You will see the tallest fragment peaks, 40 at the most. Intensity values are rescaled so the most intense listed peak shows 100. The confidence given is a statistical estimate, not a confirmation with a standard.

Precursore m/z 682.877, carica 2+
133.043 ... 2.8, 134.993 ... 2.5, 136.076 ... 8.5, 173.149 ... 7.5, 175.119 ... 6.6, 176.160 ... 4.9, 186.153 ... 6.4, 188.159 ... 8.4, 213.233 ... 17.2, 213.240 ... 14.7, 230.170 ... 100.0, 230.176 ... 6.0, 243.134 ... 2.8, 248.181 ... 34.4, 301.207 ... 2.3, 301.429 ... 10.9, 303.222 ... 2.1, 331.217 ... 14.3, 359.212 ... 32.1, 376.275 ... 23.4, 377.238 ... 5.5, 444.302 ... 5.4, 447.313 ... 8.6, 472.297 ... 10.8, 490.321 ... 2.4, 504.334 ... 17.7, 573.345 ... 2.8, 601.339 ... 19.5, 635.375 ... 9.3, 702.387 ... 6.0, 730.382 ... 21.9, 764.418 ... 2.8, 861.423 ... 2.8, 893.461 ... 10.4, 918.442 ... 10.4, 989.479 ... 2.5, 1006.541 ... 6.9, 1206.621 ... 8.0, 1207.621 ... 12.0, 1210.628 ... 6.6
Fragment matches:
y1+ +K[TMT6plex]	376.275
y2+ +A	447.313
y3+ +G	504.334
y4+ +M	635.375
y5+ +E	764.418
y6+ +E	893.461
y7+ +L	1006.541
b1+ +[TMT6plex]-E	359.212
b2+ +L	472.297
b3+ +E	601.339
b4+ +E	730.382
b5+ +M	861.423
b6+ +G	918.442
b7+ +A	989.479
a1+	331.217
a2+	444.302
a3+	573.345
a4+	702.387
int LE	243.134
whole tag	230.170
Candidate peptides: {"[TMT6plex]-ELEEMGAK[TMT6plex]": "high, 99%"}
PTMs: a TMT 6/10/11-plex tag on the N-terminus and a TMT 6/10/11-plex tag on K8 | Monoisotopic mass: 1363.7423 Da | Share of listed intensity explained: 65% | Taxon: Mus musculus | Order not shown by the fragments: none

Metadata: Sampled organism(s): Mus musculus. Sample details: run type: fraction series; material: hippocampus; time: 12 months of age; extract: RIPA-insoluble fraction (8 M urea, 2% SDS); tmt mix: wild type and N40K transgenic; fraction: 29. The proteins underwent trypsin digestion. The spectra come from Q Exactive HF, and fragmentation was by HCD.